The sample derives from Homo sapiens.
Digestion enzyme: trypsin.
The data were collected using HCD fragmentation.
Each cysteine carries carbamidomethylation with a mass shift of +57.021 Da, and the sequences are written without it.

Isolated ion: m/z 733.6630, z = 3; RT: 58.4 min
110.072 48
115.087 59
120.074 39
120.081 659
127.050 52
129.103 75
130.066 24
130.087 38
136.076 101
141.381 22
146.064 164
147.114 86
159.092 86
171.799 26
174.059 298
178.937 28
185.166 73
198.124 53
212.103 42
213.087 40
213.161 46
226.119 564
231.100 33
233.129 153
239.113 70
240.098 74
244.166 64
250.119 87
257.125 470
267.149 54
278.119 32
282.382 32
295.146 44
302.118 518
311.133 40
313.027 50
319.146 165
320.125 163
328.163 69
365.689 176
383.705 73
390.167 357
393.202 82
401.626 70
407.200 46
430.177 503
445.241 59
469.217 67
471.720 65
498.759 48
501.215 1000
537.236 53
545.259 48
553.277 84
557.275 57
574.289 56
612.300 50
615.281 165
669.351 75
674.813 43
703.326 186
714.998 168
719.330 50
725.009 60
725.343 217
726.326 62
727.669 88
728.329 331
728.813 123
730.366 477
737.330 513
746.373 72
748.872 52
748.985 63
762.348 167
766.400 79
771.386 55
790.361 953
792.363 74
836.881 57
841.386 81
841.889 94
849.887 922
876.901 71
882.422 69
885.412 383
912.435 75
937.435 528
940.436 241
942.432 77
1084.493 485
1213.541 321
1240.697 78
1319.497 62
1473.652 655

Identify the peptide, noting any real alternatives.
(ac)-MQQAPQPYEFFSEENSPK (prob. 99%)

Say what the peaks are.
mz,ion
147.114,y1
244.166,y2
445.241,y4
574.289,y5
703.326,y6
790.361,y7
937.435,y8
469.217,y8++
1084.493,y9
1213.541,y10
1473.652,y12
737.330,y12++
849.887,y14++
885.412,y15++
174.059,b1
302.118,b2
430.177,b3
501.215,b4
726.326,b6
129.103,y1-H2O
130.087,y1-NH3
728.329,y12-H2O++
728.813,y12-NH3++
792.363,y13-H2O++
841.386,y14-NH3++
876.901,y15-NH3++
940.436,y16-H2O++
146.064,a1
727.669,prec-H2O+++
198.124,int(PQ-CO)
226.119,int(PQ)
257.125,int(QQ)
267.149,int(FF-CO)
295.146,int(FF)
328.163,int(QQA)
390.167,int(PYE)
537.236,int(PYEF)
615.281,int(PQPYE)
762.348,int(PQPYEF)
120.081,Imm-F
136.076,Imm-Y
841.889,y14-NH3++ isotope